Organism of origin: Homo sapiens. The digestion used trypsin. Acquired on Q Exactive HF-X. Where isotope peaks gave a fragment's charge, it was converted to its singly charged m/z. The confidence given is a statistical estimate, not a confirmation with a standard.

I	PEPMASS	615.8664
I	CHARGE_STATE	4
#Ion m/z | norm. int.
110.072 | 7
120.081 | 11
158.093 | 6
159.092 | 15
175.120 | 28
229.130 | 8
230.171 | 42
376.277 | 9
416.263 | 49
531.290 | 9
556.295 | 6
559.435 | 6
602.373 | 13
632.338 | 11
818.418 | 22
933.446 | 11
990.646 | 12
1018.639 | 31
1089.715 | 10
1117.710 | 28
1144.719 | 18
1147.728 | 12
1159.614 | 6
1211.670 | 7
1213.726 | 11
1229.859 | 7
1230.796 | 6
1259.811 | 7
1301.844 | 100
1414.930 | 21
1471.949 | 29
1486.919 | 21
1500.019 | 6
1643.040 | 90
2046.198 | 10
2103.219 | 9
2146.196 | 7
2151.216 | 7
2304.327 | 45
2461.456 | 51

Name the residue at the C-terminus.
R, that is, arginine.

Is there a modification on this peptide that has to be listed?
Reportable modification: yes; a TMT 6/10/11-plex tag on the N-terminus, a TMT 6/10/11-plex tag on K1 and a TMT 6/10/11-plex tag on K4.

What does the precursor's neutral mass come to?
Taking the proton mass 1.00728 off the m/z and then multiplying by 4 gives 2459.436 Da.

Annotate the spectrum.
175.120 y1
416.263 y4
531.290 y5
632.338 y6
818.418 y7
933.446 y8
1159.614 y10
1301.844 b5
1414.930 b6
1643.040 b8
158.093 y1-NH3
229.130 y2-NH3
559.435 a1
159.092 immonium W
230.171 intact tag

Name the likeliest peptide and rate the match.
1) [+229.1629]-K[+229.1629]LEK[+229.1629]DLIDWTDGIAR - 99%

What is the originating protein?
Rab5 GDP/GTP exchange factor (RABGEF1, Q9UJ41), residues 433 to 447.

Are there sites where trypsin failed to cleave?
Cleavage did not occur after K1 and K4; the total is 2.